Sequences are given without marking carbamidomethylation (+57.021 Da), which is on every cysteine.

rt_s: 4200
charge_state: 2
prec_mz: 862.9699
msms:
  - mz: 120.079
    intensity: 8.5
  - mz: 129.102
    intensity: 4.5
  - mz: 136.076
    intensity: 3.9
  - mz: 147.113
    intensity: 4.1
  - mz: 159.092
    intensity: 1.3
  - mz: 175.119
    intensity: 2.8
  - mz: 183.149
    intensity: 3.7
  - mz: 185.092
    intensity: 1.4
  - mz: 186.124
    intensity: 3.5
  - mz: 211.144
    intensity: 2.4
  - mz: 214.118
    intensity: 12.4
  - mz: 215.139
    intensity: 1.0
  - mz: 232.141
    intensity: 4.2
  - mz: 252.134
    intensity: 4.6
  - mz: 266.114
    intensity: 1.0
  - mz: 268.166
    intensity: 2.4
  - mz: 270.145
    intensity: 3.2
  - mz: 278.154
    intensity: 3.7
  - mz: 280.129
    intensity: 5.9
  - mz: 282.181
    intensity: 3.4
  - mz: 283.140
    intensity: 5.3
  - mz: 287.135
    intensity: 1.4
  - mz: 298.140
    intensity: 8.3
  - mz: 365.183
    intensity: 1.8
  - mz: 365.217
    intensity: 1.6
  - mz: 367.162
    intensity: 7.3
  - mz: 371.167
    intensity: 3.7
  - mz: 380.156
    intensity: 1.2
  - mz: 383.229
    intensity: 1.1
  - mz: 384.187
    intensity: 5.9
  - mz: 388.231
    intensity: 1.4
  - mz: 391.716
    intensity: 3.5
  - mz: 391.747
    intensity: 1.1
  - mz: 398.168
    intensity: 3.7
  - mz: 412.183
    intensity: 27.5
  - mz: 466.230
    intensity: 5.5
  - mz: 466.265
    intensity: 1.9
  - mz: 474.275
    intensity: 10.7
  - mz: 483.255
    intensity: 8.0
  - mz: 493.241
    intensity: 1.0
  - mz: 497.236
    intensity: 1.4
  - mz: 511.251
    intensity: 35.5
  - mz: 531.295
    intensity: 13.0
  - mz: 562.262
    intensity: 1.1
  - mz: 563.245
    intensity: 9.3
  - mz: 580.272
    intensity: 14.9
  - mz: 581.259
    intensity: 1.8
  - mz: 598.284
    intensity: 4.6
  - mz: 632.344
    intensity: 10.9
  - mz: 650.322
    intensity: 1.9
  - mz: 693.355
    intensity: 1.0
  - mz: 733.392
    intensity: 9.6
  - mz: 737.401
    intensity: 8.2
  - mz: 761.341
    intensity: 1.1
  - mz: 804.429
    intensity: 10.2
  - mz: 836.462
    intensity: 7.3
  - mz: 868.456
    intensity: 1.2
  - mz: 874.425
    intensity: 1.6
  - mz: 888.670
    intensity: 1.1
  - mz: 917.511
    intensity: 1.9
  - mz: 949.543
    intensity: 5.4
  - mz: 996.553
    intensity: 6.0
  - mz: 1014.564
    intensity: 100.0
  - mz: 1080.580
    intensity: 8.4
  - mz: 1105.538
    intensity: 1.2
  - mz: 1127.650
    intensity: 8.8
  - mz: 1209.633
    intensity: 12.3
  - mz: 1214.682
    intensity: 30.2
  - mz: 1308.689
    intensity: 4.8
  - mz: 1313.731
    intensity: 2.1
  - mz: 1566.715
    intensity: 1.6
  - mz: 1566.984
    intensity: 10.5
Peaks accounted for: y1-H2O = 129.102, y1 = 147.113, int LP-CO = 183.149, int VN-CO = 186.124, int LP = 211.144, int VN = 214.118, a3 = 270.145, y2 = 278.154, b3-H2O = 280.129, int PLA = 282.181, b3 = 298.140, int PLAT = 383.229, a4 = 384.187, b4 = 412.183, y4 = 474.275, a5 = 483.255, b5-H2O = 493.241, b5 = 511.251, y5 = 531.295, b6-H2O = 580.272, b6-NH3 = 581.259, b6 = 598.284, y6 = 632.344, b7-H2O = 693.355, y7 = 733.392, y8 = 804.429, y9 = 917.511, y10-H2O = 996.553, y10 = 1014.564, y11 = 1127.650, y12 = 1214.682
Peptide candidates:
* [Gln->pyro-Glu]-QSVNVSLPLATTGPVMK 99%
Mods: cyclisation to pyroglutamate on the N-terminus
Matched intensity: 70%
Cleavages seen: 13 of 16
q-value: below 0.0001
From protein: AP complex subunit beta (A0A3Q0KED0)
Protein positions: 825-841
Measured neutral mass: 1723.925 Da
Residues the ladder does not order: Q1-V3, P14-V15
Looks chimeric with: ETGQVEMLVSYVVNR, 2+, precursor 862.44. Ions: y1 = 175.119, y3 = 388.231, y7 = 836.462, y8 = 949.543, y10 = 1209.633

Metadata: Sample: Schistosoma mansoni. Proteins were proteolysed with trypsin.